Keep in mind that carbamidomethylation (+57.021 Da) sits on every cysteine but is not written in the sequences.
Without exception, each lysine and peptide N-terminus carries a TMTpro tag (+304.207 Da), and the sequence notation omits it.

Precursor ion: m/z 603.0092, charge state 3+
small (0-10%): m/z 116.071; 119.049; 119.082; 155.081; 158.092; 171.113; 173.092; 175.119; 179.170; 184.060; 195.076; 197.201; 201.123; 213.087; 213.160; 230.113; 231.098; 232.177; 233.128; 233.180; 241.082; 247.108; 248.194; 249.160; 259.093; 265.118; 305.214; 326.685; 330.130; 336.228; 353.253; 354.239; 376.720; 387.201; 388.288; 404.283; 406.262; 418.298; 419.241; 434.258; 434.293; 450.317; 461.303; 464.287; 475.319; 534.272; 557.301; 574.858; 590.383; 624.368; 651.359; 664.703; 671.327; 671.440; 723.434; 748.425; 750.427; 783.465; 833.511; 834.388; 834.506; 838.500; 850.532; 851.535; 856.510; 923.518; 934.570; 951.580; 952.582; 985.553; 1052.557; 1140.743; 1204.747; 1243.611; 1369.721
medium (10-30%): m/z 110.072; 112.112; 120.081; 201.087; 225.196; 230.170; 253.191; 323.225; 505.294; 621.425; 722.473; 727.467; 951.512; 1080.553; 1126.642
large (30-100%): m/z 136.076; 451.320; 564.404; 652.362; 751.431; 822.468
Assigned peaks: {"451.320": "y1", "564.404": "y2", "727.467": "y3", "856.510": "y4", "985.553": "y5", "434.258": "b1", "505.294": "b2", "652.362": "b3", "751.431": "b4", "822.468": "b5", "951.512": "b6", "1080.553": "b7", "1243.611": "b8", "434.293": "y1-NH3", "838.500": "y4-H2O", "406.262": "a1", "624.368": "a3", "723.434": "a4", "923.518": "a6", "1052.557": "a7", "171.113": "int. VA", "173.092": "int. AE-CO", "201.087": "int. AE", "231.098": "int. EE-CO", "241.082": "int. EE-H2O", "259.093": "int. EE", "330.130": "int. AEE", "120.081": "imm. F", "136.076": "imm. Y", "305.214": "cleaved tag"}
Proposed peptide: EAFVAEEYIK - 99%
Modifications: only the fixed ones; Elemental formula: C72[13C]14H133N13[15N]4O24; Mass error: -0.2 ppm; Matched intensity: 66%; Cleavages seen: 9 of 9; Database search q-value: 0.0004; From protein: Coatomer subunit beta' (COPB2, A0A9F3W323); Observed mass: 1806.006 Da; Stretches of unproven order: none

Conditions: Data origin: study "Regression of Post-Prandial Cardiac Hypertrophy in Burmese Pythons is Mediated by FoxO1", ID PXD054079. The sample is from Python bivittatus. The sample: material: heart ventricle tissue; mixed: pooled feeding timepoints (TMT multiplex). For digestion, trypsin was used. Mass spectrometer: Q Exactive HF-X. Fragment peaks have been charge-reduced to 1+ wherever their charge could be determined.